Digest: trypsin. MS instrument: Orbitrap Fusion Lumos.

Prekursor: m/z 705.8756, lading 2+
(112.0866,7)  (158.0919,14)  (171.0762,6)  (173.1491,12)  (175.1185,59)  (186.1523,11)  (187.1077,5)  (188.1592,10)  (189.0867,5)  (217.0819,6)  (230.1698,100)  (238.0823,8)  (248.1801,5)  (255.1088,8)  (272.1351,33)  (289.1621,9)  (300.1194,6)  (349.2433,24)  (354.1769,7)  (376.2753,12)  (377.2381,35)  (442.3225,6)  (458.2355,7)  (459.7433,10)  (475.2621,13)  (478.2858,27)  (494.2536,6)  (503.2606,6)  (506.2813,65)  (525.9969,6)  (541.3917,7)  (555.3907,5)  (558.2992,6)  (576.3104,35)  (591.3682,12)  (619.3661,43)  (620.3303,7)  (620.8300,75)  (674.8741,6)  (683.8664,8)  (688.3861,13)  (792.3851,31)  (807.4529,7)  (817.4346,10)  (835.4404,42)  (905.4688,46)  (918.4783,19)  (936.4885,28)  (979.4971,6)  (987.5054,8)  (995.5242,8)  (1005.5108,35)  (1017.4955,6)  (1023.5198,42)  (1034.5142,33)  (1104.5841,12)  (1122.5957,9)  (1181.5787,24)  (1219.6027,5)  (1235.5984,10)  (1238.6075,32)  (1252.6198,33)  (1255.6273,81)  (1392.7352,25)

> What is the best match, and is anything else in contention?
(+229.16)-FEISETSVNR, probability 0.99

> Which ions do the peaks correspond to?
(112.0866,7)[imm(R-NH3)]  (158.0919,14)[y1-NH3]  (171.0762,6)[internal TS-H2O]  (173.1491,12)[?]  (175.1185,59)[y1]  (186.1523,11)[?]  (187.1077,5)[internal SV]  (188.1592,10)[?]  (189.0867,5)[internal TS]  (217.0819,6)[internal SE]  (230.1698,100)[whole tag]  (238.0823,8)[?]  (248.1801,5)[?]  (255.1088,8)[?]  (272.1351,33)[y2-NH3]  (289.1621,9)[y2]  (300.1194,6)[?]  (349.2433,24)[a1]  (354.1769,7)[?]  (376.2753,12)[?]  (377.2381,35)[b1]  (442.3225,6)[?]  (458.2355,7)[y4-NH3]  (459.7433,10)[?]  (475.2621,13)[y4]  (478.2858,27)[a2]  (494.2536,6)[?]  (503.2606,6)[?]  (506.2813,65)[b2]  (525.9969,6)[?]  (541.3917,7)[?]  (555.3907,5)[?]  (558.2992,6)[y5-H2O]  (576.3104,35)[y5]  (591.3682,12)[a3]  (619.3661,43)[b3]  (620.3303,7)[?]  (620.8300,75)[?]  (674.8741,6)[?]  (683.8664,8)[?]  (688.3861,13)[b4-H2O]  (792.3851,31)[y7]  (807.4529,7)[?]  (817.4346,10)[b5-H2O]  (835.4404,42)[b5]  (905.4688,46)[y8]  (918.4783,19)[b6-H2O]  (936.4885,28)[b6]  (979.4971,6)[?]  (987.5054,8)[?]  (995.5242,8)[a7]  (1005.5108,35)[b7-H2O]  (1017.4955,6)[?]  (1023.5198,42)[b7]  (1034.5142,33)[y9]  (1104.5841,12)[b8-H2O]  (1122.5957,9)[b8]  (1181.5787,24)[?]  (1219.6027,5)[b9-NH3]  (1235.5984,10)[?]  (1238.6075,32)[?]  (1252.6198,33)[?]  (1255.6273,81)[?]  (1392.7352,25)[?]

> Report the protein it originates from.
Ribosomal protein S6 kinase (RPS6KB1, A0A8C0PZC8), residues 72 to 81.

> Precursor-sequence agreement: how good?
The mass error is +0.9 ppm, as the calculated m/z is 705.8750.

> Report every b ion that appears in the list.
b1, b2, b3, b5, b6, b7 and b8.